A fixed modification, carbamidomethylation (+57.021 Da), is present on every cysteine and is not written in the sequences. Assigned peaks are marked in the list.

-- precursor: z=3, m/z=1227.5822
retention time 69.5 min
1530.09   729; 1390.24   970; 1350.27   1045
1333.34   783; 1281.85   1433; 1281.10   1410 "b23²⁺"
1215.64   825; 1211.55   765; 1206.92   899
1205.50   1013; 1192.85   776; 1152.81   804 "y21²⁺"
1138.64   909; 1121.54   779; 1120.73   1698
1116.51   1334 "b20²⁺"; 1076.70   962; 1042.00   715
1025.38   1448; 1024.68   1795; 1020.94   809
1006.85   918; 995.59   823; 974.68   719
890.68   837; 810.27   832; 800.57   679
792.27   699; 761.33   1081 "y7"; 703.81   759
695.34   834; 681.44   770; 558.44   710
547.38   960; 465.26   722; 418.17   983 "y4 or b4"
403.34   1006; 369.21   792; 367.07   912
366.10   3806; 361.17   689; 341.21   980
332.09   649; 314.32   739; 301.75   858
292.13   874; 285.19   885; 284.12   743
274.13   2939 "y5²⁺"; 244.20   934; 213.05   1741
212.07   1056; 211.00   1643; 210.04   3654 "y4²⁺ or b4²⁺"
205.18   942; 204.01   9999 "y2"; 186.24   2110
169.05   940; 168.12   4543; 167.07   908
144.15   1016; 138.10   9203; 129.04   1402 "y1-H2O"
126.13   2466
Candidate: GTVCFYGHLDVQPADRGDGWLTDPYVLTEVDGK
Confidence in the match: 90%
Mods: only the fixed ones; Formula: C164H242N42O53S; Monoisotopic mass: 3679.7253 Da; Precursor error: -0.1 ppm; Matched intensity: 25%; Backbone bonds with an ion: 6 of 32; Source protein: Beta-Ala-His dipeptidase (CNDP1, Q96KN2); Location: 125-157

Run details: In terms of species, the sample is from Homo sapiens. The sample: material: cerebrospinal fluid; time: first demyelinating attack. Digested with trypsin. MS/MS acquired on Orbitrap Fusion. Low-resolution MS/MS; allow 0.5 m/z on fragment masses.